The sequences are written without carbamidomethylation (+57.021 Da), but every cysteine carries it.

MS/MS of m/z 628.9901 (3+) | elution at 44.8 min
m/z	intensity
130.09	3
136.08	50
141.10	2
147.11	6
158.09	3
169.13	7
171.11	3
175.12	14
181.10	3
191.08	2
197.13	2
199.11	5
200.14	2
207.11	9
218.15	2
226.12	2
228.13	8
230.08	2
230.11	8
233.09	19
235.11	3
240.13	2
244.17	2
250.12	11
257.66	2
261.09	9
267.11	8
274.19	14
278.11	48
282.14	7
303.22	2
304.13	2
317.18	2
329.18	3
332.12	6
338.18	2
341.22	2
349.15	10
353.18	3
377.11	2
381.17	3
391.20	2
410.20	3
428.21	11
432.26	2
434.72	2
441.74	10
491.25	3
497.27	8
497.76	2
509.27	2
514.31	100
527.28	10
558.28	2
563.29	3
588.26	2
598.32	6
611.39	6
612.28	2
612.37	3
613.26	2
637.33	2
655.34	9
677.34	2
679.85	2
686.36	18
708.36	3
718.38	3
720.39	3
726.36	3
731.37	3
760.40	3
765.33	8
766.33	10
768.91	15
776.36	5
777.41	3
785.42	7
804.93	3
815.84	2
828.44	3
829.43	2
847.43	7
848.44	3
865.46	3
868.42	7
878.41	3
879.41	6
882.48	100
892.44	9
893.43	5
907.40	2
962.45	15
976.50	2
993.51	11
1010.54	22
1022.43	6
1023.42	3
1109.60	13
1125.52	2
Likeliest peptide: YNAPTTQVQPVGDPNKR
Estimated confidence: high, 99%
Formula: C81H129N25O27; Error: -0.3 ppm; Bond coverage: 11 of 16; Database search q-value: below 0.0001; Source protein: SPAG9 (MEDL_18120, A0A8S3RA38); Position in protein: 107-123; Protein's organism: Mytilus edulis; Observed mass: 1883.948 Da; Stretches of unproven order: Y1-N2, T5-Q7, G12-D13, P14-N15
Peak assignments:
175.12,y1
303.22,y2
514.31,y4
257.66,y4++
686.36,y6
785.42,y7
882.48,y8
441.74,y8++
1010.54,y9
1109.60,y10
720.39,y13++
768.91,y14++
278.11,b2
349.15,b3
776.36,b7
158.09,y1-NH3
497.27,y4-NH3
865.46,y8-NH3
993.51,y9-NH3
760.40,y14-NH3++
261.09,b2-NH3
332.12,b3-NH3
250.12,a2
169.13,PV-CO internal
171.11,PT-CO internal
181.10,PT-H2O internal
197.13,PV internal
199.11,PT internal
200.14,QV-CO internal
226.12,QP internal
228.13,QV internal
230.11,TQ internal
329.18,TQV internal
428.21,PTTQ internal
527.28,PTTQV internal
655.34,PTTQVQ internal
136.08,imm(Y)

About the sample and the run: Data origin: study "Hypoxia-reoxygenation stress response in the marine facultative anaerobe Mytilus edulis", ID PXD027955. The sample under study is from Mytilus edulis. Sample conditions: material: digestive gland mitochondria; extract: phosphoprotein enrichment; treatment: normoxic control. Enzymatic digestion was performed using trypsin. The measurements were made on Q Exactive.